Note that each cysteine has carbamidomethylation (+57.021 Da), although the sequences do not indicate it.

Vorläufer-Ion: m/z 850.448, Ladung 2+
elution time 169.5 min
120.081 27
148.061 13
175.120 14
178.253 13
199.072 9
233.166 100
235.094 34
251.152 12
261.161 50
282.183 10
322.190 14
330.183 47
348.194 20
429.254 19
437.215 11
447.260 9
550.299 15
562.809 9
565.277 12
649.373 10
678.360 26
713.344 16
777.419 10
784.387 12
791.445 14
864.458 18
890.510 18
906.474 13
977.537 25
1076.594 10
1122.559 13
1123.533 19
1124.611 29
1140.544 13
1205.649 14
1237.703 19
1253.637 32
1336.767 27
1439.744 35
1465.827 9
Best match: FISVLQEVAHIVESE
Assignment confidence: confident
Next best: none found
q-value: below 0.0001
Protein match: Kynureninase (kynu-1, Q18026)
Location: 464-478
Fragment annotation:
120.081 27 (imm(F))
148.061 13 (y_1)
175.120 14 (?)
178.253 13 (?)
199.072 9 (?)
233.166 100 (a_2)
235.094 34 (y_2)
251.152 12 (int. HI)
261.161 50 (b_2)
282.183 10 (?)
322.190 14 (int. AHI)
330.183 47 (b_3-H2O)
348.194 20 (b_3)
429.254 19 (b_4-H2O)
437.215 11 (int. EVAH)
447.260 9 (b_4)
550.299 15 (?)
562.809 9 (b_10 2+)
565.277 12 (?)
649.373 10 (?)
678.360 26 (?)
713.344 16 (y_6)
777.419 10 (?)
784.387 12 (y_7)
791.445 14 (?)
864.458 18 (?)
890.510 18 (?)
906.474 13 (?)
977.537 25 (?)
1076.594 10 (?)
1122.559 13 (y_10-H2O)
1123.533 19 (y_10-NH3)
1124.611 29 (b_10)
1140.544 13 (y_10)
1205.649 14 (?)
1237.703 19 (b_11)
1253.637 32 (y_11)
1336.767 27 (b_12)
1439.744 35 (y_13)
1465.827 9 (b_13)

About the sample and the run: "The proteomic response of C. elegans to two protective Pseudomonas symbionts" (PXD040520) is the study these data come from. Taxon: Caenorhabditis elegans. Sample details: material: whole body; genotype: wild type; treatment: Pseudomonas lurida MYb11; time: 12 h post L4 (young adult); medium: peptone-free medium plates. Enzyme used for proteolysis: trypsin. The measurements used Orbitrap Fusion Lumos as the mass spectrometer and HCD for fragmentation.